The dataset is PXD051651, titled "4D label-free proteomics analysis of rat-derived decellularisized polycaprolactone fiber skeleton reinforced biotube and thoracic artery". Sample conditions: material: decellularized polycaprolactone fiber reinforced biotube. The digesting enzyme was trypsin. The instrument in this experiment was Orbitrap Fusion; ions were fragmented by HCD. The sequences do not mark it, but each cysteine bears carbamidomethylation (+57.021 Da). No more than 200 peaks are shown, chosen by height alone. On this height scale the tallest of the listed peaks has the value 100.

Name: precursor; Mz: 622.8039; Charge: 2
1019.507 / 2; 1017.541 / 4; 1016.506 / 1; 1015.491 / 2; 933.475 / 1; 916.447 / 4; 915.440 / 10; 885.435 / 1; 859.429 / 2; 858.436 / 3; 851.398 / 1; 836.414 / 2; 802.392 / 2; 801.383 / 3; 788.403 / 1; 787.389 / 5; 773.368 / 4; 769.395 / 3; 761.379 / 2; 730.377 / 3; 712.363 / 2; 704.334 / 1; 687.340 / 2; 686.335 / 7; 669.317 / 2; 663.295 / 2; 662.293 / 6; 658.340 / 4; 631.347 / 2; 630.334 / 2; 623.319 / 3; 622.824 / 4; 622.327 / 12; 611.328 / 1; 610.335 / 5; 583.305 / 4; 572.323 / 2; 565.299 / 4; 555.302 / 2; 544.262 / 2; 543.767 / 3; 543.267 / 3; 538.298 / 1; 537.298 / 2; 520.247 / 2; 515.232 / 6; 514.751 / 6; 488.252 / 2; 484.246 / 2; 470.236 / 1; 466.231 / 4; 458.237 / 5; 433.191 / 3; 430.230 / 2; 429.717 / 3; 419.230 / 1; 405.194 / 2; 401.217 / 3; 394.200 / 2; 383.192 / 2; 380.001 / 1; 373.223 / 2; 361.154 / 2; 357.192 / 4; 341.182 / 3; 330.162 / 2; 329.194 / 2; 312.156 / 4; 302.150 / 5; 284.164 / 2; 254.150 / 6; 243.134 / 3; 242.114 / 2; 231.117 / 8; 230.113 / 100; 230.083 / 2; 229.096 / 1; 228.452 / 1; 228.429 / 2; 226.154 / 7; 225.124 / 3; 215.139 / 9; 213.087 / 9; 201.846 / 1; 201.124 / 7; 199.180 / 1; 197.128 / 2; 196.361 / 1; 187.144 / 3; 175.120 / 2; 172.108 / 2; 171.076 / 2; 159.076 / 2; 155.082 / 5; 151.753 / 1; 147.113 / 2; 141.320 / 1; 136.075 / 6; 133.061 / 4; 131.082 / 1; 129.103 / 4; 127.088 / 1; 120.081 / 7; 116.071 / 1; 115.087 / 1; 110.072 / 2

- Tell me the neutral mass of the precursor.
  Result 1243.593 Da; calc: (m/z − 1.00728) × 2.

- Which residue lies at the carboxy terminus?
  N = asparagine.

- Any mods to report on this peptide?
  The answer is no.

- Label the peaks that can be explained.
  y2+ 230.113; y9+ 915.440; y2-NH3+ 213.087; a2+ 215.139; y2+ iso1 231.117; internal LS 201.124; imm(F) 120.081; internal PGV 254.150; y5+ 515.232; y6+ 662.293; internal PGVFG 458.237; internal PG 155.082; b8+ 787.389; internal FGP 302.150; b3-H2O+ 312.156; y1+ 133.061; b6-H2O+ 565.299; b5-H2O+ 466.231; y9+ iso1 916.447; b6+ 583.305; b2+ 243.134; internal FGPM 433.191; b7+ 730.377; b8-H2O+ 769.395; internal PGVF 401.217; internal SPGV 341.182; b2-H2O+ 225.124; b10+ 1015.491; b7-H2O+ 712.363; internal SPG 242.114; b3+ 330.162; y3+ 361.154; y7+ 761.379; y6+ iso1 663.295; b5+ 484.246; internal PG-CO 127.088

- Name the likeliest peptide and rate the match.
  - ELSPGVFGPMPN (confidence 99%)

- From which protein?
  Leucine-rich repeat-containing protein 15 (Lrrc15, Q8R5M3), residues 283 to 294.

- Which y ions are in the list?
  y1, y2, y3, y5, y6, y7 and y9.